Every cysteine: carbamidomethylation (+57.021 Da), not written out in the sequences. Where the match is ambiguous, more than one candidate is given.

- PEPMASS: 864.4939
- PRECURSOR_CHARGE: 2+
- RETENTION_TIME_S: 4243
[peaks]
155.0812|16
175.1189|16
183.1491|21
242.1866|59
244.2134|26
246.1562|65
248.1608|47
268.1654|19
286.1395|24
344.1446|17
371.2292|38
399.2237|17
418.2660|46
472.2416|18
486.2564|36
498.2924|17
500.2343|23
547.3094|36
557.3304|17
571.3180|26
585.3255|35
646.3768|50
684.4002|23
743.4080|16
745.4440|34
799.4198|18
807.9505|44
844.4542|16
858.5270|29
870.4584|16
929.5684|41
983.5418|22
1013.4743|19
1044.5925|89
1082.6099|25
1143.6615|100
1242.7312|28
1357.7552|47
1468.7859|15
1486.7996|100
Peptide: LKEDVVDALVVEGITK (confidence 99%)
PTMs: none | Monoisotopic mass: 1726.9717 Da | Precursor error: +0.9 ppm | Cleavages seen: 13 of 15 | Precursor neutral mass: 1726.973 Da | Order not shown by the fragments: G13-I14, T15-K16
Matched peaks: 242.19: b2+; 248.16: y2+; 286.14: internal VDA; 344.14: internal EDV; 371.23: b3+; 399.22: internal VDAL; 418.27: y4+; 472.24: internal KEDV; 486.26: b4+; 547.31: y5+; 557.33: a5+; 585.33: b5+; 646.38: y6+; 745.44: y7+; 799.42: b7+; 807.95: y15++; 858.53: y8+; 870.46: b8+; 929.57: y9+; 983.54: b9+; 1044.59: y10+; 1082.61: b10+; 1143.66: y11+; 1242.73: y12+; 1357.76: y13+; 1468.79: y14-H2O+; 1486.80: y14+

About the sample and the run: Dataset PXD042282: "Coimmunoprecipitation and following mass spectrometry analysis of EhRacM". Sample source (organism): Entamoeba histolytica HM-1:IMSS. Proteins were digested with trypsin. For these measurements the instrument was Orbitrap Fusion Lumos.